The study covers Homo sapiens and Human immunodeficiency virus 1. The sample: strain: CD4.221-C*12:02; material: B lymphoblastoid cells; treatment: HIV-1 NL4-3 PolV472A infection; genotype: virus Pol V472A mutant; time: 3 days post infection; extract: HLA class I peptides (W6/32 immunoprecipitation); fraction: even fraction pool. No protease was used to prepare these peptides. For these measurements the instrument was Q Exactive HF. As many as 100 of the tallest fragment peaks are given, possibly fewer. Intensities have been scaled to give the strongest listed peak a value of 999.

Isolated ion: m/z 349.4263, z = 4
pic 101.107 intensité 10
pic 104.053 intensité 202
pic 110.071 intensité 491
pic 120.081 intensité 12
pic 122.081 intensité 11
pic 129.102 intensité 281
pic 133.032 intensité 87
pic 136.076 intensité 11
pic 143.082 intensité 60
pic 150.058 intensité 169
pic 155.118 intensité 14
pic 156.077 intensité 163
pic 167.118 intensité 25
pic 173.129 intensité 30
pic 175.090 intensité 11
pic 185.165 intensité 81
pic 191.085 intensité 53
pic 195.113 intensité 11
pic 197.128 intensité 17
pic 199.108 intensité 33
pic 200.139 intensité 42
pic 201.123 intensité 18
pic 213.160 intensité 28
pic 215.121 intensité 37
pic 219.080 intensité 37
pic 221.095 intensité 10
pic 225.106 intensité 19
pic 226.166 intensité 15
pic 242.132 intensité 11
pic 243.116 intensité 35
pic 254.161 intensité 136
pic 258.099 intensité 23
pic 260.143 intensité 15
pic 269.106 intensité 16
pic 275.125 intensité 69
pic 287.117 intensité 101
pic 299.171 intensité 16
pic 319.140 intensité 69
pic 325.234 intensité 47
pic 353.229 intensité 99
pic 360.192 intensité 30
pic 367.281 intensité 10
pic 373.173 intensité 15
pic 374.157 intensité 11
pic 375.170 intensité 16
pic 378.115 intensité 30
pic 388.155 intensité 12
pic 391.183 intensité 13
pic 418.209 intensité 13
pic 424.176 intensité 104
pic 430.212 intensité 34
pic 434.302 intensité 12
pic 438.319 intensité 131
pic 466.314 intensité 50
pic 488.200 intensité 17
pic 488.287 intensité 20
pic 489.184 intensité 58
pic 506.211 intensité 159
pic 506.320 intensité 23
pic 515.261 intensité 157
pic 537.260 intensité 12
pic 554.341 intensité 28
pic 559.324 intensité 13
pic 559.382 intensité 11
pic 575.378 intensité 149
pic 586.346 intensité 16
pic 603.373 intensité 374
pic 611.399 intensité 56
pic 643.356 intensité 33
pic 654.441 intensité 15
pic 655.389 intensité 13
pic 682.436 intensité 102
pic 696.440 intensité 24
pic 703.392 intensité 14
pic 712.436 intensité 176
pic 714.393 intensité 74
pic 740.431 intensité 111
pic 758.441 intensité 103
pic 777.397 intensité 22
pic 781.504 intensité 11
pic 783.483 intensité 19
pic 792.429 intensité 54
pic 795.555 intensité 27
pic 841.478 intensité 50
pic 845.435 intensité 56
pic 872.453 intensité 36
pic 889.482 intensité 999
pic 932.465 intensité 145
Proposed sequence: KMMDPRVLHHM
Certainty: 99%
Modifications: none
Monoisotopic mass: 1393.6781 Da
Precursor error: -1.4 ppm
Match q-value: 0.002
Species: Homo sapiens
Neutral mass: 1393.676 Da
Stretches of unproven order: K1-M2, R6-V7
Ion assignments: 889.482 = y7; 110.071 = immonium H; 603.373 = internal-PRVLH; 104.053 = immonium M; 150.058 = y1; 506.211 = b4; 254.161 = internal-PR; 740.431 = internal-PRVLHH; 424.176 = y3; 287.117 = y2; 353.229 = internal-PRV; 185.165 = internal-VL-CO; 275.125 = internal-HH; 489.184 = b4-NH3; 792.429 = y6; 466.314 = internal-PRVL; 872.453 = y7-NH3; 243.116 = b2-NH3; 378.115 = internal-MMD; 213.160 = internal-VL; 506.320 = internal-RVLH; 488.200 = b4-H2O; 269.106 = y2-H2O; 226.166 = internal-PR-CO; 260.143 = b2; 373.173 = b3-H2O; 391.183 = b3; 537.260 = y4; 374.157 = b3-NH3; 242.132 = b2-H2O; 101.107 = a1